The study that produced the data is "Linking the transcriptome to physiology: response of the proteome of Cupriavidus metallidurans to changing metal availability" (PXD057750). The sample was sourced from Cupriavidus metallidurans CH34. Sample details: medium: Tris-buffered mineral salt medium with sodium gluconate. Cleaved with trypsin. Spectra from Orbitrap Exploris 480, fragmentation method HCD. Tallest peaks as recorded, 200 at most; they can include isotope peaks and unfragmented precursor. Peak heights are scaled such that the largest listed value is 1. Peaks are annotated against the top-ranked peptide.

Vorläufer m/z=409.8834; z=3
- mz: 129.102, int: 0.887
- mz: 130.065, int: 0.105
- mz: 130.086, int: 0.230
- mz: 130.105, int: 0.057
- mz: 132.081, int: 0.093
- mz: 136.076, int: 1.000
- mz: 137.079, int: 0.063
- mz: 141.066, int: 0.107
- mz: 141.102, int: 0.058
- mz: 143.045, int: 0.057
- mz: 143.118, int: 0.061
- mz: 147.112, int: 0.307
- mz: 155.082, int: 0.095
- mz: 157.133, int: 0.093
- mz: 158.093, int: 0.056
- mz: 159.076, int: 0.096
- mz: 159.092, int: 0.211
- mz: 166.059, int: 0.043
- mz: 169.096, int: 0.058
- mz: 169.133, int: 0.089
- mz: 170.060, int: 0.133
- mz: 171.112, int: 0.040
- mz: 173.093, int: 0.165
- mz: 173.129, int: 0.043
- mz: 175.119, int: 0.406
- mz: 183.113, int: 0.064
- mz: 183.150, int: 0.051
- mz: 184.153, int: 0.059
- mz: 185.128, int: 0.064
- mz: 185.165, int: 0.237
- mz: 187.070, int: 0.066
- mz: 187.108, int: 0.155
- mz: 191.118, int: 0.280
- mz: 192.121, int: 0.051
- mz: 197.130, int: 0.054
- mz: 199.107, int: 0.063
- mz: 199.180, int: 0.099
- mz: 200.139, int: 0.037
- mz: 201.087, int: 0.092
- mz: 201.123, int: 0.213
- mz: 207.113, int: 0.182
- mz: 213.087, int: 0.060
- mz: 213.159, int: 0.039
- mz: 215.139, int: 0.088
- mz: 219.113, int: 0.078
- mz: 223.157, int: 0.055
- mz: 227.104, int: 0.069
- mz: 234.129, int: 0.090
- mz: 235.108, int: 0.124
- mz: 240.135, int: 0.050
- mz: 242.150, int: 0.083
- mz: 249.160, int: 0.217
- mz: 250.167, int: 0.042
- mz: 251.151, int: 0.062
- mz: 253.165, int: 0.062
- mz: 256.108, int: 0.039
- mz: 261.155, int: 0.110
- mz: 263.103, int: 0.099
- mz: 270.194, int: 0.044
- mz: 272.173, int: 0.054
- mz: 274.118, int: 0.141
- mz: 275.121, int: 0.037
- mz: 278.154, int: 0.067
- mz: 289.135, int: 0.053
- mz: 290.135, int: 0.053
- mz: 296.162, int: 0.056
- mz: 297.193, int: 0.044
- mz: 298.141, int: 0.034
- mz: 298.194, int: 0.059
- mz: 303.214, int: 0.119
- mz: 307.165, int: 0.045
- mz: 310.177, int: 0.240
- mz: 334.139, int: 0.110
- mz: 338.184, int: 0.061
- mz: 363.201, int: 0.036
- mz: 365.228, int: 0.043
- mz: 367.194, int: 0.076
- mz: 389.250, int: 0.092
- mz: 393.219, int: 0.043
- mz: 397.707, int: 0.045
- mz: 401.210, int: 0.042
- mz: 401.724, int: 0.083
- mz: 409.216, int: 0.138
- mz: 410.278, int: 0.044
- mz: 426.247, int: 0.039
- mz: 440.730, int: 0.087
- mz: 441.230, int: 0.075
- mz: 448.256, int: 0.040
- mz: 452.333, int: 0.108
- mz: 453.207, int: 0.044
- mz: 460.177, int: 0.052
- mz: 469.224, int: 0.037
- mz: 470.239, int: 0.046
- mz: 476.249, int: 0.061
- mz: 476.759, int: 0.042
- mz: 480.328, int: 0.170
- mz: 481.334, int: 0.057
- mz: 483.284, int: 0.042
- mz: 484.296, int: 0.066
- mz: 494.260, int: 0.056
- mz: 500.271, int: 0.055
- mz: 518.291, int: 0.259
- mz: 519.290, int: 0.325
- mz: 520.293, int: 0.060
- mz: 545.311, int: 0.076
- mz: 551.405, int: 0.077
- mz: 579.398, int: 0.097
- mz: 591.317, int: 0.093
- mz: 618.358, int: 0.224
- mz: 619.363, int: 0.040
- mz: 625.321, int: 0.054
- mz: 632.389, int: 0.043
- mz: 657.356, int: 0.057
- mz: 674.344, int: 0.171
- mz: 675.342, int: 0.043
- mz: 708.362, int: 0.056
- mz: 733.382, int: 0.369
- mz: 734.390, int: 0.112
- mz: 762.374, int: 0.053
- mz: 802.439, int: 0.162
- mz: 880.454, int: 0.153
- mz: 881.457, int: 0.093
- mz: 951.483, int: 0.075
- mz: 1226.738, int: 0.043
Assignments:
  136.08 immonium Y
  137.08 immonium Y iso1
  158.09 y1-NH3
  175.12 y1
  249.16 a2
  303.21 y2
  334.14 internal AFD
  367.19 y6++
  440.73 y7++
  441.23 y7++ iso1
  476.25 y8++
  519.29 y4
  520.29 y4 iso1
  618.36 y5
  619.36 y5 iso1
  733.38 y6
  734.39 y6 iso1
  880.45 y7
  881.46 y7 iso1
  951.48 y8
Possible peptides:
* LYAFDVSEKR: 0.99
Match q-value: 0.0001
Stretches of unproven order: L1-Y2, S7-E8